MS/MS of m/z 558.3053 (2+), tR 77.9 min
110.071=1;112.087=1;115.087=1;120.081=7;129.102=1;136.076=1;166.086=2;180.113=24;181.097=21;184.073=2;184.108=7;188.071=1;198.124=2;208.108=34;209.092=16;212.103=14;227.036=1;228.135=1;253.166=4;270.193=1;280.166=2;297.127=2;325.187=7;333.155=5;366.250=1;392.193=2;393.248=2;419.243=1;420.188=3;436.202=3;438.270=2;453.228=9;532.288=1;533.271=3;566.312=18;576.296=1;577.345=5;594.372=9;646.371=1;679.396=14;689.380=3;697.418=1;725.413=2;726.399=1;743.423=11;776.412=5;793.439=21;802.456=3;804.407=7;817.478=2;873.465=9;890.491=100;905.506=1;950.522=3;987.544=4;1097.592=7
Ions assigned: y1 = 166.086, y2 = 297.127, y3 = 453.228, y4 = 566.312, y5 = 679.396, y6 = 793.439, y7 = 890.491, y8 = 987.544, b8 = 950.522, y3-NH3 = 436.202, y6-NH3 = 776.412, y7-NH3 = 873.465, b2-H2O = 208.108, b2-NH3 = 209.092, b4-NH3 = 420.188, b5-H2O = 532.288, b5-NH3 = 533.271, b7-NH3 = 802.456, a2 = 198.124, int PN-CO = 184.108, int PN = 212.103, int NL = 228.135, int LR = 270.193, int PNL = 325.187, int PNLL = 438.270, int PNLLR = 594.372, int PNLLRM = 725.413, immonium R-NH3 = 112.087, immonium F = 120.081
Assignment: QPPNLLRMF
Estimated confidence: high
PTMs: none | Formula: C51H82N14O12S | Precursor error: +0.3 ppm | Backbone bonds with an ion: 8 of 8 | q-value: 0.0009 | Protein's organism: Homo sapiens | Observed mass: 1114.596 Da

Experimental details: The sample material stems from Homo sapiens. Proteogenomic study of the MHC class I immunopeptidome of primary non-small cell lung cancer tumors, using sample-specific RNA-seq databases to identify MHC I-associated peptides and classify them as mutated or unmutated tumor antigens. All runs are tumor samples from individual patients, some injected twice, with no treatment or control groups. No enzymatic digestion preceded the measurement of these peptides. The instrument used was orbitrap.